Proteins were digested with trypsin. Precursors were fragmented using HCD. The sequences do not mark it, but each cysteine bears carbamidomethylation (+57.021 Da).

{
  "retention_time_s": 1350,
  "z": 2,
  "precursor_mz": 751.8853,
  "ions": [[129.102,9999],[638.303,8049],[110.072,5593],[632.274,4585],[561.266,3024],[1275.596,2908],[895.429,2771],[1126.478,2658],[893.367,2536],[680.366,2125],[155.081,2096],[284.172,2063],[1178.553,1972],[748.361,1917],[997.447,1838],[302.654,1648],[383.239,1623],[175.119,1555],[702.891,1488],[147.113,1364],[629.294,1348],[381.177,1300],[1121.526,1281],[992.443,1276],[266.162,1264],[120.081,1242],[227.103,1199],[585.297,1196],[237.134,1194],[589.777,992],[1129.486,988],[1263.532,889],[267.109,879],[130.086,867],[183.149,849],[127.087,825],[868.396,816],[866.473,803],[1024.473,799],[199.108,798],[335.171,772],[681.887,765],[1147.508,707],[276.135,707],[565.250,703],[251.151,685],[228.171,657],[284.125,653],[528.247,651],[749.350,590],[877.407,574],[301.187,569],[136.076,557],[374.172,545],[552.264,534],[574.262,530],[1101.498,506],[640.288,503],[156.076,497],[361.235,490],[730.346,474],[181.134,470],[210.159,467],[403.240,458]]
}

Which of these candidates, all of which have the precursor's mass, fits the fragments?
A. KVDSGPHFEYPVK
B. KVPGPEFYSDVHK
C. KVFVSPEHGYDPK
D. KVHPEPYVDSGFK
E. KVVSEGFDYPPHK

Best fit: B

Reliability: very high, 99%
Peak identities: 110.072 [H immonium], 120.081 [F immonium], 127.087 [internal PG-CO], 129.102 [y1-H2O], 130.086 [y1-NH3], 136.076 [Y immonium], 147.113 [y1], 155.081 [internal PG], 199.108 [internal PE-CO], 210.159 [b2-H2O], 227.103 [internal PE], 228.171 [b2], 237.134 [internal VH], 266.162 [y2-H2O], 284.125 [internal GPE], 284.172 [y2], 374.172 [internal PEF], 381.177 [internal PGPE], 383.239 [y3], 528.247 [internal PGPEF], 561.266 [y9++], 585.297 [y5], 589.777 [y10++], 629.294 [y11-H2O++], 638.303 [y11++], 730.346 [y6-H2O], 748.361 [y6], 895.429 [y7], 1024.473 [y8], 1121.526 [y9], 1178.553 [y10], 1275.596 [y11]
Another precursor seems to contribute: KLHEEDLFCASR (2+), giving 175.119 [y1], 640.288 [y5], 868.396 [y7], 997.447 [y8], 1126.478 [y9]